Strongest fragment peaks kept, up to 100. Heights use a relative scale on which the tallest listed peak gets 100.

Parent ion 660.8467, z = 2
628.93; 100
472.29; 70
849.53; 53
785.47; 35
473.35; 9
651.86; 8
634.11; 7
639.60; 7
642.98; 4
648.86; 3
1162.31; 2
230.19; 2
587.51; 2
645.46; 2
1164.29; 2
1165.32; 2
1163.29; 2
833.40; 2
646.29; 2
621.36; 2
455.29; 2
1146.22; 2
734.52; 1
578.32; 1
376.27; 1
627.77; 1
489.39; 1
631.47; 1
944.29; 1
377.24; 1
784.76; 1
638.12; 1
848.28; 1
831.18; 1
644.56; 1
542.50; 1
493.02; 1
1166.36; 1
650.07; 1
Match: [TMT6plex]-M[Oxidation]LMLDPAER, probability 98%
Mods: a TMT 6/10/11-plex tag on the N-terminus and oxidation on M1
Explained intensity: 42%
Observed mass: 1319.679 Da
Fragment annotation: [(472.29, "y4+"), (849.53, "b5+"), (473.35, "y4+ isotope"), (651.86, "parent-H2O++")]

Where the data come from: The sample under study is from Homo sapiens. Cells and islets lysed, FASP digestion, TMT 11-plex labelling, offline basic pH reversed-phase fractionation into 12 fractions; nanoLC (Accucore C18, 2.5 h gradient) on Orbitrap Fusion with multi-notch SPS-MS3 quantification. Sample details: run type: fraction series; material: hiPSC-derived pancreatic endocrine cells and adult pancreatic islets (mixed in TMT pool); extract: basic pH reversed-phase peptide fraction. Digestion was done with trypsin. The instrument in this experiment was Orbitrap Fusion; ions were fragmented by CID. Low-resolution MS/MS; allow 0.5 m/z on fragment masses.